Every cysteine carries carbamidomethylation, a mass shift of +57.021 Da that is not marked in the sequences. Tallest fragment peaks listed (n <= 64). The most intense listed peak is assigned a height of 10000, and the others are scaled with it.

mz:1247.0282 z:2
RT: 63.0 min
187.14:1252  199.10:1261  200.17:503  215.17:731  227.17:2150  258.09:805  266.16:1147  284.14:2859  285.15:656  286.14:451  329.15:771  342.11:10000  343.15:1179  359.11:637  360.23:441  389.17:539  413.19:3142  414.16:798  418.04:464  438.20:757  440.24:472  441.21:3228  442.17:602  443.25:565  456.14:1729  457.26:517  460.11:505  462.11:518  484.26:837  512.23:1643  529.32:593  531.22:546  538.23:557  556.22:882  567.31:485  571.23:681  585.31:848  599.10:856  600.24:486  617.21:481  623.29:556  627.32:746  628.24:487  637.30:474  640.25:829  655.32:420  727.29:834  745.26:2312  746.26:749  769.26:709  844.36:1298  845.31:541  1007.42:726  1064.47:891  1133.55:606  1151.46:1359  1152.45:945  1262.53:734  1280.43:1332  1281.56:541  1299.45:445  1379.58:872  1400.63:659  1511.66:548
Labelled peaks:
  456.14 y4+
  585.31 y5+
  745.26 y6+
  844.36 y7+
  1007.42 y8+
  1064.47 y9+
  1151.46 y10+
  1280.43 y11+
  1379.58 y12+
  215.17 b2+
  441.21 b4+
  556.22 b5+
  655.32 b6+
  266.16 y2-H2O+
  438.20 y4-H2O+
  567.31 y5-H2O+
  727.29 y6-H2O+
  1133.55 y10-H2O+
  1262.53 y11-H2O+
  538.23 b5-H2O+
  637.30 b6-H2O+
  187.14 a2+
  413.19 a4+
  627.32 a6+
  284.14 y2+ or a3+
  442.17 b4+ iso1
  457.26 y4+ iso1
  746.26 y6+ iso1
  845.31 y7+ iso1
  1152.45 y10+ iso1
  1281.56 y11+ iso1
Leading candidate: DVPEDVAQEMVESGYVCEGDHK
Estimated probability: 99%
Calculated mass: 2492.0472 Da
Error: -2.1 ppm
Intensity explained: 51%
Bonds covered: 13 of 21
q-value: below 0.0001
Protein match: Serine/threonine-protein kinase WNK1 (WNK1, Q9H4A3)
Protein's organism: Homo sapiens
Neutral mass: 2492.042 Da

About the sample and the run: The material is from Homo sapiens. Experimental condition: run type: fraction series; strain: HCCLM3; material: cultured cells; health: hepatocellular carcinoma; medium: DMEM with 10% fetal bovine serum; extract: whole-cell lysate tryptic peptides, high-pH reversed-phase fractionated; fraction: 1. Protease used: trypsin. Instrument: Q Exactive HF (fragmentation by HCD). Fragment masses are of low resolution, good to about 0.5 m/z.